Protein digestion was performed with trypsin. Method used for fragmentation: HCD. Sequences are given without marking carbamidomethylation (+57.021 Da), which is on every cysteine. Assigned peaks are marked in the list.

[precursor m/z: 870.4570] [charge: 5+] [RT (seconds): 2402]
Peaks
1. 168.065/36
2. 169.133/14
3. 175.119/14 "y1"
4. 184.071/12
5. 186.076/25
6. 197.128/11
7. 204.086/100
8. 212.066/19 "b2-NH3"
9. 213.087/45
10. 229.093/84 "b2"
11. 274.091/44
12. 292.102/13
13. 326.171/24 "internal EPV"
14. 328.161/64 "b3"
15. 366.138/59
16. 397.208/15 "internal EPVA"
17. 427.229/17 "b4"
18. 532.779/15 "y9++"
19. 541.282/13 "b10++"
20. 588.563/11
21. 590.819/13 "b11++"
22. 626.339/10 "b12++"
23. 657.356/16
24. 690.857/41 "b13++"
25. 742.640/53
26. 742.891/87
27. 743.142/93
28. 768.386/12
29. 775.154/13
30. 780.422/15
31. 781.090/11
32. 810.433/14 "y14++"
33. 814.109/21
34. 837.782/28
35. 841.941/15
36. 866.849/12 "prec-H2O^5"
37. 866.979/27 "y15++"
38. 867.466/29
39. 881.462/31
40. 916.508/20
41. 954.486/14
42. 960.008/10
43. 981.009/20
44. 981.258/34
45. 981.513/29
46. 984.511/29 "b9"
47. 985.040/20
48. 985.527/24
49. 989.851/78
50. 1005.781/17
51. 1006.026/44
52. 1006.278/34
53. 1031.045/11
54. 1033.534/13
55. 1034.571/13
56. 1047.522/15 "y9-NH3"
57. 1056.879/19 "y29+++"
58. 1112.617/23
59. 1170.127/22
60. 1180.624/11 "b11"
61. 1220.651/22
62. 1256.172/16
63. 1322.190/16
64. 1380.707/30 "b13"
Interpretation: NNVVSVNKEPVAETDIMATNGVVYAINTVLQPPANRPQER, probability 90%
Mass error: +4.7 ppm
Explained intensity: 28%
Bond coverage: 12 of 39
Neutral mass: 4347.249 Da